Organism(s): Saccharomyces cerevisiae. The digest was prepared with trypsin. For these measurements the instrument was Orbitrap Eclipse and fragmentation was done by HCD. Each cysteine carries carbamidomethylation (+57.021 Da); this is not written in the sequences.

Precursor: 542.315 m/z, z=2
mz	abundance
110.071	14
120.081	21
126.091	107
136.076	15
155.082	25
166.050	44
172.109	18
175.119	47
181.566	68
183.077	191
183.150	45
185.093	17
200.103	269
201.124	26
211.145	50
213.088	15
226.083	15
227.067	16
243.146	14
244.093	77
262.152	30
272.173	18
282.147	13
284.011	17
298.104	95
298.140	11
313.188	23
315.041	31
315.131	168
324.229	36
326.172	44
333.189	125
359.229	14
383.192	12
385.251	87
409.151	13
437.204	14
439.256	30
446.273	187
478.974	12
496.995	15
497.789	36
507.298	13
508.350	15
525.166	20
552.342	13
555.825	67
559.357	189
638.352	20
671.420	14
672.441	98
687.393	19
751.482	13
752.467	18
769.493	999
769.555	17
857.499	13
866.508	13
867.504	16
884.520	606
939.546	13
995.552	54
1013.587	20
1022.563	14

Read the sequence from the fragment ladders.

Precursor (2+) at m/z 542.315: neutral mass 1082.615 Da.

y series read C-terminus first; origin at water plus a proton (19.018):
y1 175.119: +156.101 = R
y2 262.152: +87.033 = S
y3 333.189: +71.037 = A
y4 446.273: +113.084 = L/I
y5 559.357: +113.084 = L/I
y6 672.441: +113.084 = L/I
y7 769.493: +97.052 = P
y8 884.520: +115.027 = D
Last y ion to MH+: 199.10 = possibly A + Q

b series, N-terminal end first, starting from the mass of a proton (1.007):
b2 200.103: +199.096 = possibly A + Q
b3 315.131: +115.028 = D
b 638.352: +323.221 = a stretch that the mass alone does not identify

What the steps support is (199.096 Da)DPLLLASR; they leave the rest open. Leu and Ile weigh the same, so both are written L.

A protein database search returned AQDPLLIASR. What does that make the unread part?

The gap of 199.096 is AQ, calculated 199.096.
Calculated mass 1082.608 Da; observed 1082.615 Da.

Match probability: 0.99
Peak identities:
- 172.109: a2
- 175.119: y1
- 183.077: b2-NH3
- 183.150: PL-CO internal
- 185.093: DP-CO internal
- 200.103: b2
- 211.145: PL internal
- 213.088: DP internal
- 244.093: QD internal
- 262.152: y2
- 298.104: b3-NH3
- 315.131: b3
- 324.229: PLL internal
- 326.172: DPL internal
- 333.189: y3
- 385.251: y7++
- 439.256: DPLL internal
- 446.273: y4
- 497.789: y9-H2O++
- 508.350: PLLIA internal
- 559.357: y5
- 638.352: b6
- 672.441: y6
- 751.482: y7-H2O
- 752.467: y7-NH3
- 769.493: y7
- 866.508: y8-H2O
- 884.520: y8
- 995.552: y9-NH3